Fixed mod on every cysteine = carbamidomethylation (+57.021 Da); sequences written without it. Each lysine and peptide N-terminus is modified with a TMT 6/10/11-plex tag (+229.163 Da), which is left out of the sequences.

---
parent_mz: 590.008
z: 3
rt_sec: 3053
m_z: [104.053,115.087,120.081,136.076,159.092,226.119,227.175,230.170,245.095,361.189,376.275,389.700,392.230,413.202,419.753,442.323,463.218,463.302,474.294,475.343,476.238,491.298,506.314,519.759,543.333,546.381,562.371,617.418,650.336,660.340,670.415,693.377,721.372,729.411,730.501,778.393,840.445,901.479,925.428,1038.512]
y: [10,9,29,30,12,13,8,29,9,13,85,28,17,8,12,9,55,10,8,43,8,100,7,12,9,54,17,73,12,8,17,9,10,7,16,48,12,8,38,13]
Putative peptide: AYDAAGM[Oxidation]LLAAVK
Confidence: very high, 99%
Other contenders: none in contention
Modified residues: oxidation on M7
Calculated monoisotopic mass: 1767.0006 Da
Bond coverage: 9 of 12
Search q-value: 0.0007
Termini: one end was not made by the enzyme
Stretches of unproven order: A1-A4
Identified fragments: 104.053 (immonium M) | 136.076 (immonium Y) | 227.175 (internal-LL) | 230.170 (cleaved tag) | 376.275 (y1) | 475.343 (y2) | 546.381 (y3) | 617.418 (y4) | 650.336 (b4) | 693.377 (a5) | 721.372 (b5) | 730.501 (y5) | 778.393 (b6) | 925.428 (b7) | 1038.512 (b8)

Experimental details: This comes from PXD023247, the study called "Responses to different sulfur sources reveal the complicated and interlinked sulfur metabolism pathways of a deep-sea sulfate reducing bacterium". Organism of origin: Oceanidesulfovibrio marinus. Recorded for this sample: run type: fraction series; strain: CS1; material: cells. The digest was prepared with trypsin. Mass spectrometer Q Exactive Plus, fragmentation HCD.